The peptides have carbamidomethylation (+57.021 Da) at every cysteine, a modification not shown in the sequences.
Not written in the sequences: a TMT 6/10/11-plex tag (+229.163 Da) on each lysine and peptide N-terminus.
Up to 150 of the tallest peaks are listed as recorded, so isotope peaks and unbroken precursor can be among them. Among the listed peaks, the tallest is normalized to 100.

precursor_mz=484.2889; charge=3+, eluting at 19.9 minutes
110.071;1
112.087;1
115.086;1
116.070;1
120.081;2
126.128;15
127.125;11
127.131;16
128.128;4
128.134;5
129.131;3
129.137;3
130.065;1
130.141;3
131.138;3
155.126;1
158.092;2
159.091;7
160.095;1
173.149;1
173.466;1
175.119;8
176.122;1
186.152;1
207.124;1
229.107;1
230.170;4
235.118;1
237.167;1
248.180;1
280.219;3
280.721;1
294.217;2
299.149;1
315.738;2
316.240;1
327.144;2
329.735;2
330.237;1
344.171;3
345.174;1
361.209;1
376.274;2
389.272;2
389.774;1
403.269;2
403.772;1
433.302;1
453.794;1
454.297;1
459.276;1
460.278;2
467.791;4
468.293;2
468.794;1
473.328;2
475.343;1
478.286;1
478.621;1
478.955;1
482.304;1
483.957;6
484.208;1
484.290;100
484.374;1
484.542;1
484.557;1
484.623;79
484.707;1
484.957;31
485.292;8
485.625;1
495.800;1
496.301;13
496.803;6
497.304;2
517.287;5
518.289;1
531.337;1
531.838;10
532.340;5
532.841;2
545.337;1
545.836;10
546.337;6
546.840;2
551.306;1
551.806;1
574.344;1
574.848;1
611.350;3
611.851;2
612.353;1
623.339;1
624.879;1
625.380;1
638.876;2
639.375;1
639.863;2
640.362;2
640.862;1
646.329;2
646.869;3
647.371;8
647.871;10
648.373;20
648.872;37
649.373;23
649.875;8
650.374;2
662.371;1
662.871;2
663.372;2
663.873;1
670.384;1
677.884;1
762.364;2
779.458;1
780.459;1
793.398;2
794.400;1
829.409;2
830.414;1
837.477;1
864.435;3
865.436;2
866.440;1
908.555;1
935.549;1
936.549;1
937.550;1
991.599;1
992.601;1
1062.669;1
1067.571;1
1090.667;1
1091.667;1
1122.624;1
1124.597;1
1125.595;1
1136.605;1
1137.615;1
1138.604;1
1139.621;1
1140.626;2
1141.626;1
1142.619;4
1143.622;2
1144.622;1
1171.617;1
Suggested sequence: KAFEGVWR 99%
Modified residues: only the fixed ones
Molecular formula: C63[13C]8H109N15[15N]2O15
Monoisotopic mass: 1449.8498 Da
Precursor error: -3.4 ppm
Matched intensity: 45%
Backbone bonds with an ion: 7 of 7
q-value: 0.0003
From protein: aldehyde dehydrogenase (NAD(+)) (CTHT_0006570, G0RYG1)
Species: Chaetomium thermophilum
Observed mass: 1449.845 Da
Fragment ions: 112.09 (imm. R-NH3), 120.08 (imm. F), 126.13 (reporter), 127.13 (reporter), 127.13 (reporter), 128.13 (reporter), 128.13 (reporter), 129.13 (reporter), 129.14 (reporter), 130.14 (reporter), 131.14 (reporter), 158.09 (y1-NH3), 159.09 (imm. W), 160.10 (imm. W+i), 175.12 (y1), 176.12 (y1+i), 230.17 (intact tag), 294.22 (b1²⁺), 329.74 (b2²⁺), 330.24 (b2²⁺+i), 344.17 (y2-NH3), 345.17 (y2-NH3+i), 403.27 (b3²⁺), 403.77 (b3²⁺+i), 459.28 (b4-NH3²⁺), 467.79 (b4²⁺), 468.29 (b4²⁺+i), 468.79 (b4²⁺+2i), 478.29 (prec-H2O³⁺), 478.62 (prec-H2O³⁺+i), 478.96 (prec-H2O³⁺+2i), 484.29 (prec³⁺), 496.30 (b5²⁺), 496.80 (b5²⁺+i), 497.30 (b5²⁺+2i), 517.29 (y4), 518.29 (y4+i), 545.84 (b6²⁺), 546.34 (b6²⁺+i), 546.84 (b6²⁺+2i), 638.88 (b7²⁺), 639.38 (b7²⁺+i), 646.33 (y5), 793.40 (y6), 794.40 (y6+i), 864.44 (y7), 865.44 (y7+i), 866.44 (y7+2i), 991.60 (b5), 992.60 (b5+i), 1062.67 (a6), 1090.67 (b6), 1091.67 (b6+i)

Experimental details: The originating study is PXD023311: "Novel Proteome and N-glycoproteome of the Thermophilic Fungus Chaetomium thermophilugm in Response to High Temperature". The sample was obtained from Thermochaetoides thermophila. Proteins were cut into peptides with trypsin. Mass spectrometer Q Exactive Plus, fragmentation HCD.